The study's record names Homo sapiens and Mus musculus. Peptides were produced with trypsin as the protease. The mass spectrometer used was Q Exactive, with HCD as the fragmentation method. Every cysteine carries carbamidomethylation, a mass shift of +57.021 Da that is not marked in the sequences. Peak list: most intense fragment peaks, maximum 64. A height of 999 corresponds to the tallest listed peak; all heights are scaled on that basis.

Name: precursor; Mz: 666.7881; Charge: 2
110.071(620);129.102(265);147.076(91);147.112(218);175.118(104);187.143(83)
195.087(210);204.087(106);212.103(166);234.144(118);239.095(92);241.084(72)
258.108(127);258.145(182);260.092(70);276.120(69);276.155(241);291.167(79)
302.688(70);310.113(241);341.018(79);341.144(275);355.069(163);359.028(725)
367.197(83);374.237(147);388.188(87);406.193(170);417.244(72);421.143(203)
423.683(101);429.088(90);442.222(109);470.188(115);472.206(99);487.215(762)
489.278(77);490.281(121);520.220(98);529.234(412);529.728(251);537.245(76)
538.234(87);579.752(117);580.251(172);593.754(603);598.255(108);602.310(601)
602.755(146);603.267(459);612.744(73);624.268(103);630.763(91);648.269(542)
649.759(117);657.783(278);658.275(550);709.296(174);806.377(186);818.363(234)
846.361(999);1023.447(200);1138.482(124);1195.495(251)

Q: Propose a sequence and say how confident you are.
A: HGDNREHPNEQ
Certainty: 99%

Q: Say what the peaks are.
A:
* 110.071 = imm(H)
* 147.076 = y1
* 195.087 = b2
* 212.103 = internal-PN
* 258.108 = y2-H2O
* 276.120 = y2
* 310.113 = b3
* 341.144 = internal-PNE
* 423.683 = b7(2+)
* 470.188 = y4-NH3
* 472.206 = b8(2+)
* 487.215 = y4
* 520.220 = b9-H2O(2+)
* 529.234 = b9(2+)
* 580.251 = b5
* 593.754 = b10(2+)
* 598.255 = y10(2+)
* 624.268 = y5
* 657.783 = parent-H2O(2+)
* 658.275 = parent-NH3(2+)
* 709.296 = b6
* 818.363 = a7
* 846.361 = b7
* 1023.447 = y8
* 1138.482 = y9
* 1195.495 = y10